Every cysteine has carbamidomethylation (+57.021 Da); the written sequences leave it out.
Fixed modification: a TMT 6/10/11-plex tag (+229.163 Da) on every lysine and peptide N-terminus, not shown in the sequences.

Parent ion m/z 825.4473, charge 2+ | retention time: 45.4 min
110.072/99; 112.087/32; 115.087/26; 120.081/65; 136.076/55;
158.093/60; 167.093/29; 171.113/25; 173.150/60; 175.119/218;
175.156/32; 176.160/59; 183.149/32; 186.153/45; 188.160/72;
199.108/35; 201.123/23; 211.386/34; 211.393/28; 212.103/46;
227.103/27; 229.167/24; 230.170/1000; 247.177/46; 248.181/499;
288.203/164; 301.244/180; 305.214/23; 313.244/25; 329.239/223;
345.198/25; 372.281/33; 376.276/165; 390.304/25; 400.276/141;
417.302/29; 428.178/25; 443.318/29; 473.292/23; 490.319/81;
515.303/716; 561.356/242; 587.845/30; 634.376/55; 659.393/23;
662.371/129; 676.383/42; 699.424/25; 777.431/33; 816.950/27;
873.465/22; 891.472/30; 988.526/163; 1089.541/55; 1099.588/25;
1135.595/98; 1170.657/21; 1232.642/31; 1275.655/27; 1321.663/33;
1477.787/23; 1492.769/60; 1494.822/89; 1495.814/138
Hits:
- VADFPNTDANK | 99%
Mass error: -1.6 ppm | Matched intensity: 60% | Cleavages seen: 10 of 10 | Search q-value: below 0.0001 | Measured neutral mass: 1648.880 Da
Peak assignments:
mz,ion
120.081,imm(F)
212.103,int PN
230.170,tag ion
301.244,a1
329.239,b1
372.281,a2
376.276,y1
400.276,b2
428.178,int PNTD
473.292,y2-NH3
490.319,y2
515.303,b3
561.356,y3
634.376,a4
662.371,b4
676.383,y4
777.431,y5
873.465,b6
891.472,y6
988.526,y7
1089.541,b8
1135.595,y8
1321.663,y10

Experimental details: The sample originates from Synechococcus elongatus PCC 7942 = FACHB-805. Recorded for this sample: strain: PCC 7942. The protein sample was treated with trypsin for digestion. Source instrument: Q Exactive HF.